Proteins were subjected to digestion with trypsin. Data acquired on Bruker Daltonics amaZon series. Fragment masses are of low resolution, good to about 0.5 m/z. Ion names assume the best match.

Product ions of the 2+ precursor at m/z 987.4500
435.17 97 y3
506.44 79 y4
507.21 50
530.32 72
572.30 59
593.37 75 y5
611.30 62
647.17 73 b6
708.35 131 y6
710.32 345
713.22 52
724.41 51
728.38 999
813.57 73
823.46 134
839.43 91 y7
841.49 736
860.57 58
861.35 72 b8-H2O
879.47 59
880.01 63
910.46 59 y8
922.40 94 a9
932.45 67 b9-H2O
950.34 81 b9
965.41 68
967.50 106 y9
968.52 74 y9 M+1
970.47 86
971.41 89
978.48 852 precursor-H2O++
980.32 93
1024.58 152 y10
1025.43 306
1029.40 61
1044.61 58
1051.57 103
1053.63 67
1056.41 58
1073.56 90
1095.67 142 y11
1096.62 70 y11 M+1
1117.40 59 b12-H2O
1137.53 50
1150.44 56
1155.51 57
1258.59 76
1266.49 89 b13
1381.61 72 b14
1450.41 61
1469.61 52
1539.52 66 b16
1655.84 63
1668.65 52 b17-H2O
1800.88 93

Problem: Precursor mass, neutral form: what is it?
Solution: Mass (neutral) 1972.885 Da, computed as (m/z − 1.00728) × 2.

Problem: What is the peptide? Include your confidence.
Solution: SESETLTMAGGAMDSAFIR
Reliability: very high, 99%
Other candidates: -

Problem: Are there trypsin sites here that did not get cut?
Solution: Zero.

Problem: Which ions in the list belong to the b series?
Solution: b6, b9, b13, b14 and b16.

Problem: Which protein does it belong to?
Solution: GatB/YqeY domain-containing protein (dsmv_1365, S7V9H5), residues 56 to 74.